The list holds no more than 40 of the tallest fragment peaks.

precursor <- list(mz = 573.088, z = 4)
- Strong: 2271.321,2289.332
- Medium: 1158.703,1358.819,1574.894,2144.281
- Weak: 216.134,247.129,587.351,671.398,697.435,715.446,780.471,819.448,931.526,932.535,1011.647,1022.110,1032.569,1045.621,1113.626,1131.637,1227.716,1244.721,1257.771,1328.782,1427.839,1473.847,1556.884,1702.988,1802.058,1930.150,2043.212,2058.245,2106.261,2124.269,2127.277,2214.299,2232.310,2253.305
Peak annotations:
216.134	int(SK)
247.129	y2
587.351	b6
671.398	y11-NH3^2
697.435	b7-H2O
715.446	b7
819.448	y6
931.526	b9
932.535	y7
1022.110	b18^2
1032.569	b10
1045.621	y8
1113.626	b11-H2O
1131.637	b11
1158.703	y9
1244.721	b12
1257.771	y10
1358.819	y11
1473.847	y12
1556.884	y13-H2O
1574.894	y13
1702.988	y14
1802.058	y15
1930.150	y16
2043.212	b18
2058.245	y17
2124.269	b19-H2O
2127.277	y18-H2O
2214.299	y19-H2O
2232.310	y19
2289.332	prec
Matches:
  GSSKKVKTDTVLILC[+57.0215]RKKVE (prob. 99%)
Formula: C99H181N29O30S
Calculated monoisotopic mass: 2288.3250 Da
Matched intensity: 75%
Taxon: Homo sapiens
Precursor neutral mass: 2288.323 Da

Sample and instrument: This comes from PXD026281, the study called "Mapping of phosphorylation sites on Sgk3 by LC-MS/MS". The sample analysed here came from Homo sapiens. Protein cleavage by Glu-C. Spectra were acquired on Q Exactive. Charge deconvolution was applied to those fragments whose charge was readable.